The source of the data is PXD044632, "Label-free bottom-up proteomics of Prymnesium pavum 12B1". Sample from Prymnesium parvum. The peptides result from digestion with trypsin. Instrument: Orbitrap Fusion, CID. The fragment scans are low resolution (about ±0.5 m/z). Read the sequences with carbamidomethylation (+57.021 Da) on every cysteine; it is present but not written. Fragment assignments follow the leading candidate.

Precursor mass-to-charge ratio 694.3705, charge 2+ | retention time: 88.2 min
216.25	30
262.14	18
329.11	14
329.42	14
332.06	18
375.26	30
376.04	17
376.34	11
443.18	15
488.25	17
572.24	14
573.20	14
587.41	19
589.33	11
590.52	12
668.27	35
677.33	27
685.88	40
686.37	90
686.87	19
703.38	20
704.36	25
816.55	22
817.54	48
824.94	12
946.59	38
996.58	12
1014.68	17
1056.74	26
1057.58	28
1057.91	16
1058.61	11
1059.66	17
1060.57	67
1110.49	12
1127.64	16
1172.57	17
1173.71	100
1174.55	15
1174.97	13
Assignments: y2 +DK 262.14, y3 +L 375.26, y4 +I 488.25, y5 +T 589.33, y6 +N 703.38, y7 +L 816.55, y9 +NE 1059.66, y10 +L 1172.57, b2 +SQ 216.25, b3 +L 329.42, b4 +N 443.18, b5 +E 572.24, b6-NH3 668.27, b9-NH3 996.58
Assignment: SQLNELNTILDK 0.99
Modified residues: none | Formula: C59H102N16O22 | Monoisotopic mass: 1386.7355 Da | Intensity explained: 27% | Protein: Uncharacterized protein (AB1Y20_002799, A0AB34JA02) | Position in protein: 586-597 | Order taken from the database: S1-Q2, D11-K12